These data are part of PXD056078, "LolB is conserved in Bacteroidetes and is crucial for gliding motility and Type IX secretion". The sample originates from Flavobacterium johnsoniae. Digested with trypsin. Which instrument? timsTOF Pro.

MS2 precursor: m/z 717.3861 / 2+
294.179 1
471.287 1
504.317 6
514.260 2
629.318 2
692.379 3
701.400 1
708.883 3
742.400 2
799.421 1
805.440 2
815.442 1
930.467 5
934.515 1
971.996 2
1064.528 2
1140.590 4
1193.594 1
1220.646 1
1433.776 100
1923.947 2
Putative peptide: KLEEELGMPLFK
Certainty: very strong, 99%
Mods: none; Elemental formula: C66H108N14O19S; Calculated mass: 1432.7636 Da; Mass error: -4.1 ppm; Share of listed intensity explained: 90%; Cleavages seen: 7 of 11; Measured neutral mass: 1432.758 Da; Residues the ladder does not order: K1-E4, F11-K12
Assigned peaks: y2 at 294.179 | y4 at 504.317 | b9²⁺ at 514.260 | b5 at 629.318 | y6 at 692.379 | prec-NH3²⁺ at 708.883 | b6 at 742.400 | b7 at 799.421 | b8 at 930.467 | y8 at 934.515 | b10 at 1140.590 | prec at 1433.776